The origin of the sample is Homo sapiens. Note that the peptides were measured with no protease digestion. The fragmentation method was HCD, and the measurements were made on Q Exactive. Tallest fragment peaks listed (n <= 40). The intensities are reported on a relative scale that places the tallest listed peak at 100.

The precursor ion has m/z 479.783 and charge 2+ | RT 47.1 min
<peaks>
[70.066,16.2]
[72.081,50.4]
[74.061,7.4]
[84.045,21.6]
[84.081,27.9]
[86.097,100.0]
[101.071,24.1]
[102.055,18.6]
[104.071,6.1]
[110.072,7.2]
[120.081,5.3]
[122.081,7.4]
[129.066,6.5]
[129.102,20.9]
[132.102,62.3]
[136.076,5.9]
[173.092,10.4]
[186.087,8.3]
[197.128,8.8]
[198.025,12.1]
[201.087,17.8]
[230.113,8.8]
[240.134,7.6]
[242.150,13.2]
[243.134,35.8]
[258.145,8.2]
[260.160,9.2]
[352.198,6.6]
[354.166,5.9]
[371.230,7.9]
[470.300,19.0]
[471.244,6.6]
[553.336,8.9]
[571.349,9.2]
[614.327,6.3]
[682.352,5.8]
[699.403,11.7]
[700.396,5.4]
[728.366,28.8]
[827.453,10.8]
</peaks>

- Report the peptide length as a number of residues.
  Number of residues: 8.

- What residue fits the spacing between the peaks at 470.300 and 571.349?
  The match is threonine (T): gap 101.049, residue mass 101.048.

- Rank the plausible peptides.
  KELVTQQL, probability 0.99

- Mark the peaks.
  72.081 -> immonium V; 74.061 -> immonium T; 84.045 -> immonium E-H2O; 84.081 -> immonium K-NH3; 86.097 -> immonium L/I; 101.071 -> immonium Q; 102.055 -> immonium E; 132.102 -> y1; 230.113 -> int. TQ; 240.134 -> b2-H2O; 242.150 -> y2-H2O; 243.134 -> y2-NH3; 258.145 -> b2; 260.160 -> y2; 371.230 -> b3; 470.300 -> b4; 553.336 -> b5-H2O; 571.349 -> b5; 699.403 -> b6; 827.453 -> b7

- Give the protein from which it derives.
  Protein S100-A13 (S100A13, Q99584), residues 39 to 46.

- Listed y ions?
  y1 and y2.

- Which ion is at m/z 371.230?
  What appears at m/z 371.230 is b3, namely the first 3 residues (KEL), charge 1+.

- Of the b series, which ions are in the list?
  b2, b3, b4, b5, b6 and b7.